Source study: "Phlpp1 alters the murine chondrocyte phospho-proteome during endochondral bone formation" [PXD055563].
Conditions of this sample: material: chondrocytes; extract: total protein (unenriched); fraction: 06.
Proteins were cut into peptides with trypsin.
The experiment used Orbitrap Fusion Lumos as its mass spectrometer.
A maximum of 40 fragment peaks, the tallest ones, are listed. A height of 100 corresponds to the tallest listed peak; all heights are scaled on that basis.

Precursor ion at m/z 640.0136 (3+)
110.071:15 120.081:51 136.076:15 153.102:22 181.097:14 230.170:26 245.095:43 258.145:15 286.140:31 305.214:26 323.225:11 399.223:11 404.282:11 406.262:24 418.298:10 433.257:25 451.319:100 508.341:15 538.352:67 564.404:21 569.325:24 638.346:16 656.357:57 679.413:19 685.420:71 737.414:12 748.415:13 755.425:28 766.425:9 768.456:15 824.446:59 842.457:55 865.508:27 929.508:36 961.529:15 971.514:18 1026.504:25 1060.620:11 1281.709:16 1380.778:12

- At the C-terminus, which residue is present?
  Residue: lysine (K).

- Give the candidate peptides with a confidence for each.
  1) [+304.2071]-TYSVSFPM[+15.9949]FSK[+304.2071]: 99%

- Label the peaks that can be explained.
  [(120.081, "F immonium"), (136.076, "Y immonium"), (245.095, "PM[+15.9949] internal"), (305.214, "intact tag"), (406.262, "b1"), (451.319, "y1"), (538.352, "y2"), (569.325, "b2"), (638.346, "b3-H2O"), (656.357, "b3"), (685.420, "y3"), (737.414, "b4-H2O"), (755.425, "b4"), (768.456, "y4-CH4SO"), (824.446, "b5-H2O"), (842.457, "b5"), (865.508, "y5-CH4SO"), (929.508, "y5"), (971.514, "b6-H2O")]

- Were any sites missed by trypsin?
  Zero.

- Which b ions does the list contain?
  b1, b2, b3, b4 and b5.

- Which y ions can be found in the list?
  y1, y2, y3 and y5.